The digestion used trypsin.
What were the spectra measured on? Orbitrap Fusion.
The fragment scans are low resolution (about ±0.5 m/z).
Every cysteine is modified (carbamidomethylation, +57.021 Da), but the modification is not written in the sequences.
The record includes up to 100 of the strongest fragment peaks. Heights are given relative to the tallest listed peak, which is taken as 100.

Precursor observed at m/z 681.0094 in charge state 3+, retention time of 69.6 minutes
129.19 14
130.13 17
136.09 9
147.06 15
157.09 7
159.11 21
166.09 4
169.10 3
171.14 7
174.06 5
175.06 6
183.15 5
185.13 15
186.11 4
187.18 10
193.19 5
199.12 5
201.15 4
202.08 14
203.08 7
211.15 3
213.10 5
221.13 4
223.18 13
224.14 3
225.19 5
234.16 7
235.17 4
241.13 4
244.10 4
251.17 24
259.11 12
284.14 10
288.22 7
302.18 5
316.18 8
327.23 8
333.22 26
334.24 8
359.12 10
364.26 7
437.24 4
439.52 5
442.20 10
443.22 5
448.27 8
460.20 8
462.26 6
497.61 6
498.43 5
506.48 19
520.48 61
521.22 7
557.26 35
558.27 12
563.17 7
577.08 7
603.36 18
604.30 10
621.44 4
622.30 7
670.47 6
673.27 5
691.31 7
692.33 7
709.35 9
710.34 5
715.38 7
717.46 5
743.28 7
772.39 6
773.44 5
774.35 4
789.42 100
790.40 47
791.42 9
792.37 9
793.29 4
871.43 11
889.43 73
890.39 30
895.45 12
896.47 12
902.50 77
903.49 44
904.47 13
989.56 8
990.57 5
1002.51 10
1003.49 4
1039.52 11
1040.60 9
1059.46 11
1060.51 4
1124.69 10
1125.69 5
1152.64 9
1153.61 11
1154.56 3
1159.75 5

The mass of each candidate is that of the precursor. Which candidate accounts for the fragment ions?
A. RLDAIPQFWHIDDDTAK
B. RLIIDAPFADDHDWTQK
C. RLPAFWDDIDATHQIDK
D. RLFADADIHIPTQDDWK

D, RLFADADIHIPTQDDWK.

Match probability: 0.99
Labelled peaks: 129.19 [a1 or y1-H2O], 130.13 [y1-NH3], 136.09 [b2++], 147.06 [y1], 159.11 [Imm-W], 302.18 [b5++], 316.18 [y2-NH3], 333.22 [y2], 448.27 [y3], 520.48 [b9++], 563.17 [y4], 603.36 [b5], 673.27 [y5-H2O], 691.31 [y5], 772.39 [b7-NH3], 789.42 [b7], 790.40 [b7 isotope], 792.37 [y6], 793.29 [y6 isotope], 871.43 [y7-H2O], 889.43 [y7], 890.39 [y7 isotope], 902.50 [b8], 903.49 [b8 isotope], 1002.51 [y8], 1003.49 [y8 isotope], 1039.52 [b9], 1040.60 [b9 isotope], 1152.64 [b10]